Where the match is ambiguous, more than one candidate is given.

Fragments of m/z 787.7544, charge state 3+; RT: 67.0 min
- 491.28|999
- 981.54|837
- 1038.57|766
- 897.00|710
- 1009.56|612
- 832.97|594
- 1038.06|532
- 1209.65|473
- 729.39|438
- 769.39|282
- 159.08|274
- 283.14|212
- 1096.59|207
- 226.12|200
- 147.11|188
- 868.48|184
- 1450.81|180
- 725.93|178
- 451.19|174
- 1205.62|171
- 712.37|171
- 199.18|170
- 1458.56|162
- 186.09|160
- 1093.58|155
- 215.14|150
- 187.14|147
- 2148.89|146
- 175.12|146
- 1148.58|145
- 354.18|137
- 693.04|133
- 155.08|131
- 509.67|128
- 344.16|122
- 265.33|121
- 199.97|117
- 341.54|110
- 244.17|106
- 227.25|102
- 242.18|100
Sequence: SAQGPQGAVDLKLDLRGPPENAK (prob. 99%)
Modified residues: none
Elemental formula: C101H169N31O34
Precursor error: -1.5 ppm
Explained intensity: 72%
Bonds covered: 12 of 22
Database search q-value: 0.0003
Protein's organism: Equus caballus
Residues the ladder does not order: S1-A2, P5-Q6, V9-D10, L11-K12, L15-R16, G17-A22
Labelled peaks: y9(2+) (491.28) | y9 (981.54) | y20(2+) 13C (1038.57) | y17(2+) (897.00) | y19(2+) (1009.56) | y15(2+) (832.97) | y20(2+) (1038.06) | y11 (1209.65) | b2 (159.08) | int. QGP (283.14) | y10 (1096.59) | int. PQ (226.12) | y1 (147.11) | y16(2+) (868.48) | y13(2+) (725.93) | y7 (712.37) | int. QG (186.09) | y21-17(2+) (1093.58) | int. AQGP (354.18) | int. GP (155.08) | b4 (344.16) | int. LK (242.18)

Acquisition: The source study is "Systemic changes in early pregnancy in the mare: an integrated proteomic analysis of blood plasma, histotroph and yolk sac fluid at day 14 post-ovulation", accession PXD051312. The sample derives from Equus caballus. Proteins were cut into peptides with trypsin. Tandem mass spectra were obtained by HCD.